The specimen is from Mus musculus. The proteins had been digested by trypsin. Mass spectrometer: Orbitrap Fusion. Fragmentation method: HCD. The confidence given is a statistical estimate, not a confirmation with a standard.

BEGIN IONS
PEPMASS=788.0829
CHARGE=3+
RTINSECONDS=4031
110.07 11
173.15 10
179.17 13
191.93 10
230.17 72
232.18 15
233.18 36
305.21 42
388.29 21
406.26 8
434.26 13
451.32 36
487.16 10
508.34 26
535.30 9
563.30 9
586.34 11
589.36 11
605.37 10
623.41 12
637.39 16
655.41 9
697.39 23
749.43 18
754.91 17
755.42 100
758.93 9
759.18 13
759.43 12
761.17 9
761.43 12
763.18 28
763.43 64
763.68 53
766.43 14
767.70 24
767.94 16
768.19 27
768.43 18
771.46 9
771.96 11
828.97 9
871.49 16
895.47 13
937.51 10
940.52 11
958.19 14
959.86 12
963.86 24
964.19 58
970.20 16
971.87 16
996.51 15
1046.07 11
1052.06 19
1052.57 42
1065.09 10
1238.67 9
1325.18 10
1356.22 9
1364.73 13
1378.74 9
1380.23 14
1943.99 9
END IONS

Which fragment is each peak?
y1 +K(tmtpro) (451.32) | y3 +GF (655.41) | y5 +SE (871.49) | b1 +(tmtpro)-T (406.26) | b2 +E (535.30) | b5 2+ +EK(tmtpro)I (605.37) | b7-H3PO4 2+ (697.39) | precursor-H3PO4 3+ (755.42) | whole tag (305.21)

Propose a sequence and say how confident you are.
(tmtpro)-TEEK(tmtpro)IS(ph)DSEGFK(tmtpro)
Conf.: high, 98%

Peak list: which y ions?
y1, y3 and y5.

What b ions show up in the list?
b1, b2 and b5.